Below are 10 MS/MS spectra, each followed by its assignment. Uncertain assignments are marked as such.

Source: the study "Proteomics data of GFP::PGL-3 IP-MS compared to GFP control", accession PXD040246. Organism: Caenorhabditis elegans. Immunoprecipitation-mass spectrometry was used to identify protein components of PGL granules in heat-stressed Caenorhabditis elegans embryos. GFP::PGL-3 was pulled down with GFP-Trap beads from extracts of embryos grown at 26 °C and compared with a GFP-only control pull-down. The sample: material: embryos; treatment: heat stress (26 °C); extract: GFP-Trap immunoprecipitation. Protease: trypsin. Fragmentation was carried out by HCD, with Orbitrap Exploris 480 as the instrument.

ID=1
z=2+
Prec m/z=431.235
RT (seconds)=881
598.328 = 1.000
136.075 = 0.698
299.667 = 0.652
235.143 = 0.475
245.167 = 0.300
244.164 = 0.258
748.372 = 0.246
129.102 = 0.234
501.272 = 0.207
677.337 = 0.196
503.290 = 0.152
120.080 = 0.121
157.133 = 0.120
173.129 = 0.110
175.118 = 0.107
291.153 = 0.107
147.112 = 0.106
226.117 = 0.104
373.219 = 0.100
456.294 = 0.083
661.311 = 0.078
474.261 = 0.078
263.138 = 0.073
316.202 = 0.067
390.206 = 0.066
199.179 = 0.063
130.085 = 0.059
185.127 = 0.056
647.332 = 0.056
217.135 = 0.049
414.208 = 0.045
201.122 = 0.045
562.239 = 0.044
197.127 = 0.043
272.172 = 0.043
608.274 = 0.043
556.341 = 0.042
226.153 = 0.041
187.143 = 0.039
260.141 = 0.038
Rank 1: no reliable match

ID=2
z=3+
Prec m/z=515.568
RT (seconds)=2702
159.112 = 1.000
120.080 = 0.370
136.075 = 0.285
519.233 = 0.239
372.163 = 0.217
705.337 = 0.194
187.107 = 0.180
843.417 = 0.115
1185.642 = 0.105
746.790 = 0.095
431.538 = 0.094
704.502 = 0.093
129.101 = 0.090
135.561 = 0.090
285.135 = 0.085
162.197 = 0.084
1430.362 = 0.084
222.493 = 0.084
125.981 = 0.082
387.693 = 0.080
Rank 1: not identified

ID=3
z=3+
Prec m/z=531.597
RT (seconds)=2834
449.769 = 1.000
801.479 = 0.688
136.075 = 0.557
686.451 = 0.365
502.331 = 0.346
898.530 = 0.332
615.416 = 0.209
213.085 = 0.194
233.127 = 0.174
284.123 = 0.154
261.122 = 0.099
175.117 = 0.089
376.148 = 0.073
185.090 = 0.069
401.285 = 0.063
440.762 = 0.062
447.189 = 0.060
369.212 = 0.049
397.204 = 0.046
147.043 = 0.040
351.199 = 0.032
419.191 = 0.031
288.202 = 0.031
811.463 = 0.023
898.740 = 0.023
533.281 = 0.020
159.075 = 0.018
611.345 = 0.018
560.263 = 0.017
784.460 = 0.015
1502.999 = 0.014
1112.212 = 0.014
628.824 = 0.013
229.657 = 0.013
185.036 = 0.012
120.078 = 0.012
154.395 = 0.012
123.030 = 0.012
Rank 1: not identified

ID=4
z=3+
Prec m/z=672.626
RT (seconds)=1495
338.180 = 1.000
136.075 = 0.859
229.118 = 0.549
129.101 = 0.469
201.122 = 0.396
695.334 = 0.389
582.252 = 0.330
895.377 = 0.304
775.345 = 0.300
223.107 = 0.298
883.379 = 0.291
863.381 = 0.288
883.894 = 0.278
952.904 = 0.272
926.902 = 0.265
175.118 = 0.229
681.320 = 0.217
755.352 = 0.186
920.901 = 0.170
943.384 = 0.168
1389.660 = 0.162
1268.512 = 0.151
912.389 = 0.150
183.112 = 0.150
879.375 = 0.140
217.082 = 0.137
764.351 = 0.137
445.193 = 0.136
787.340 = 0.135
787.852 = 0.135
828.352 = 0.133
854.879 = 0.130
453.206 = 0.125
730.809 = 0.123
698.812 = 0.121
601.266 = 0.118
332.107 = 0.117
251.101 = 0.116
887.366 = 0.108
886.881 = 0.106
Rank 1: no peptide assigned

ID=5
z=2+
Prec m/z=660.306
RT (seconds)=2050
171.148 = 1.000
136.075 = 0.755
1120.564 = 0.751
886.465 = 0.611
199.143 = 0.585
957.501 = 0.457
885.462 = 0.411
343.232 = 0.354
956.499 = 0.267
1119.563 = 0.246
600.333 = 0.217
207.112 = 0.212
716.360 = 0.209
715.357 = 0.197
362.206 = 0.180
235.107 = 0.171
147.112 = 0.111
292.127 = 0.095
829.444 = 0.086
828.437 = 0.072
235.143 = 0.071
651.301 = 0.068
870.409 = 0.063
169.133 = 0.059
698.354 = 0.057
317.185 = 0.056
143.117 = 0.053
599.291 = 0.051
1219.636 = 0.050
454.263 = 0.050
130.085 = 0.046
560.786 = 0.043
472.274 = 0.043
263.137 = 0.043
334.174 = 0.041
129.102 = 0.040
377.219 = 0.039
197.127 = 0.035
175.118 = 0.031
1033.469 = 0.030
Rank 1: QGTYGDVYNFR
Confidence in the match: low, 60%
Close rivals: none close
Explained peaks: 136.075: Imm-Y, 175.118: y1, 599.291: y4, 651.301: precursor-H2O^2, 698.354: y5, 870.409: y7, 1033.469: y8

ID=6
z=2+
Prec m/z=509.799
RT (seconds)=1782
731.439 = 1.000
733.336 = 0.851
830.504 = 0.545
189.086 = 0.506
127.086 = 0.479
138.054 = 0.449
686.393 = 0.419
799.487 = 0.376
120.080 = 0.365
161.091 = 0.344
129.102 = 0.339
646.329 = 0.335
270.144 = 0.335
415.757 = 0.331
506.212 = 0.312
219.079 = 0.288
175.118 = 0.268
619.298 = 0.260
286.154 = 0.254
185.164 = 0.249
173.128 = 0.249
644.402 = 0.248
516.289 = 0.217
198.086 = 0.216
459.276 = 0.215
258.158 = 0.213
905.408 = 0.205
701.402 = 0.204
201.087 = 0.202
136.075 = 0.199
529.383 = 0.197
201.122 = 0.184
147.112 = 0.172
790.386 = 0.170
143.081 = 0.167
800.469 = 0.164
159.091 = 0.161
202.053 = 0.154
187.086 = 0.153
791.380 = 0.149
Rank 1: TSVSDLLRK
Confidence in the match: fairly high, 95%
Close rivals: none close
Modifications: none
Theoretical neutral mass: 1017.5819 Da
Explained intensity: 35%
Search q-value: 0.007
Explained peaks: 129.102: y1-H2O, 147.112: y1, 161.091: a2, 189.086: b2, 270.144: b3-H2O, 415.757: y7^2, 459.276: y8^2, 529.383: y4, 644.402: y5, 731.439: y6, 830.504: y7

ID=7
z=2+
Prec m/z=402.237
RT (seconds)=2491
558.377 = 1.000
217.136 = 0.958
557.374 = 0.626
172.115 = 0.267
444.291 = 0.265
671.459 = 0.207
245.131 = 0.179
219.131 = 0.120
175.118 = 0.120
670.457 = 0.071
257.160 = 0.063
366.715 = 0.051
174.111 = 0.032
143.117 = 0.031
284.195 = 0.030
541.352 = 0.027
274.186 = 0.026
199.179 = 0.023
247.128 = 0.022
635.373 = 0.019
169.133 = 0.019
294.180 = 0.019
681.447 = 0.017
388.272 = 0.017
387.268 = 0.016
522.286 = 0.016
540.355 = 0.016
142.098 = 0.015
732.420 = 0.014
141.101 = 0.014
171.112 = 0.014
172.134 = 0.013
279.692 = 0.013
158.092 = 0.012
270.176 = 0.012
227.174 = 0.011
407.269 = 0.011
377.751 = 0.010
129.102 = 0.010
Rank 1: APEVLFK
Confidence in the match: very low, 35%
Close rivals: APIDLFK (very low, 25%)
More than one sequence is compatible with the scan.
Explained peaks, assuming the first: 129.102: y1-H2O, 141.101: a2, 294.180: y2, 366.715: y6^2, 407.269: y3, 635.373: y5, 732.420: y6

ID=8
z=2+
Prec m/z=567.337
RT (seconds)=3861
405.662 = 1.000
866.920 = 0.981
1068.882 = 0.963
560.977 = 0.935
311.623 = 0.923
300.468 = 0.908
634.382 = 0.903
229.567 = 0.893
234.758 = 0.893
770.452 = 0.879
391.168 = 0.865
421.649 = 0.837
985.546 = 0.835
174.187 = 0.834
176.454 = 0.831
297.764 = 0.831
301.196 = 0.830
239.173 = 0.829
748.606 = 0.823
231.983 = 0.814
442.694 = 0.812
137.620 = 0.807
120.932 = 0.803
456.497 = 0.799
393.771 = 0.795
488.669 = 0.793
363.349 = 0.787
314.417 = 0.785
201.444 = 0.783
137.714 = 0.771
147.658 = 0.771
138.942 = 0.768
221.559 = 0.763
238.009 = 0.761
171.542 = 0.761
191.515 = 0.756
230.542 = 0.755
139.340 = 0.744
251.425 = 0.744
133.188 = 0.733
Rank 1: unassigned

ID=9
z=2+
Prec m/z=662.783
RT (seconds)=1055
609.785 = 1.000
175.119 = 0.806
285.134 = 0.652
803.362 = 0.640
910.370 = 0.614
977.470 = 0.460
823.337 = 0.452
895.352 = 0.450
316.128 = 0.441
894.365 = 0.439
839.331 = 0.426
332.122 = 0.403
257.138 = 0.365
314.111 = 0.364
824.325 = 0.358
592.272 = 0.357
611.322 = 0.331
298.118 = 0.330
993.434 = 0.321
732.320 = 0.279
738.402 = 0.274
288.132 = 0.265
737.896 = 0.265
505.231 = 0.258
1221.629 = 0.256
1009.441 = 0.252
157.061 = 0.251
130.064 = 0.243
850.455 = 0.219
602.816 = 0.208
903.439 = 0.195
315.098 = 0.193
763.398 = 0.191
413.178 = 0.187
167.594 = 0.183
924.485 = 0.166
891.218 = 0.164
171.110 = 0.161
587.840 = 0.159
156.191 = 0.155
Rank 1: unidentified

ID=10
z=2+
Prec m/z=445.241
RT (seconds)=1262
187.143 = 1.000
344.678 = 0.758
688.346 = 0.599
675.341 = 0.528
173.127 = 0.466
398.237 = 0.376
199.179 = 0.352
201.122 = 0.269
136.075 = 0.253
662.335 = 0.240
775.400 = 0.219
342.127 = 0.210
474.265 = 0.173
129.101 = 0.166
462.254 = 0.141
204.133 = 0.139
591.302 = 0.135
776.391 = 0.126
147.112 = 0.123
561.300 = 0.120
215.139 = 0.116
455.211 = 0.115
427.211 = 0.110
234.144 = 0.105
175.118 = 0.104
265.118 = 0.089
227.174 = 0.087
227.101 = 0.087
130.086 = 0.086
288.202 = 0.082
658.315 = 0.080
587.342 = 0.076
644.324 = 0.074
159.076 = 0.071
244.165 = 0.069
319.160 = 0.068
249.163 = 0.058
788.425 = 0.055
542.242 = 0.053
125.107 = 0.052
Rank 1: TINYPGPK
Confidence in the match: fairly high, 95%
Close rivals: none close
Modifications: none
Theoretical neutral mass: 888.4705 Da
Explained intensity: 37%
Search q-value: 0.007
Explained peaks: 129.101: y1-H2O, 130.086: y1-NH3, 136.075: Imm-Y, 147.112: y1, 187.143: a2, 215.139: b2, 244.165: y2, 398.237: y4, 561.300: y5, 658.315: y6-NH3, 675.341: y6, 788.425: y7